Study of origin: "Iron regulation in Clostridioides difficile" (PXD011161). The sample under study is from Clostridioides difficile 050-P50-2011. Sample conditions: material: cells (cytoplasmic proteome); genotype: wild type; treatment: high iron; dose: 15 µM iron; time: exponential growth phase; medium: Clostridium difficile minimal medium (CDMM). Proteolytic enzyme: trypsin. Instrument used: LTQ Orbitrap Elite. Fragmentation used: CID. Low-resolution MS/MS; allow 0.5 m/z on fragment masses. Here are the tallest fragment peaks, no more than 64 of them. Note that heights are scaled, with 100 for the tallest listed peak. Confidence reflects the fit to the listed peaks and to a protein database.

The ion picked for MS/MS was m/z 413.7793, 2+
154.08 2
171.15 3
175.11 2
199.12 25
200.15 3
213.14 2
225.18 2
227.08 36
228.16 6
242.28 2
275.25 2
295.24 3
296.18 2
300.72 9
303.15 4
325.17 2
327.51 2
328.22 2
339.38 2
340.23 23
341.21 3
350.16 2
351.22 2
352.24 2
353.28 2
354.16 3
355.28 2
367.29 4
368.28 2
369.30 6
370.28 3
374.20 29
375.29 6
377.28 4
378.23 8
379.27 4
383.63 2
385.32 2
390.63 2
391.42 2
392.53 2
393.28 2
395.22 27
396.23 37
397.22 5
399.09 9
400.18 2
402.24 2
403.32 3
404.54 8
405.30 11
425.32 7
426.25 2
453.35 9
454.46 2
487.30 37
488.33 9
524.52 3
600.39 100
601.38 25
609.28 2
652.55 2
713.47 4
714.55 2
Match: LLLIAQR, 99%
Modifications: none
Monoisotopic mass: 825.5436 Da
Backbone bonds with an ion: 6 of 6
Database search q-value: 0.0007
Ions assigned:
175.11: y1
199.12: a2
227.08: b2
300.72: y5(2+)
303.15: y2
340.23: b3
374.20: y3
375.29: y3 M+1
404.54: precursor-H2O(2+)
425.32: a4
453.35: b4
454.46: b4 M+1
487.30: y4
488.33: y4 M+1
524.52: b5
600.39: y5
601.38: y5 M+1
713.47: y6
714.55: y6 M+1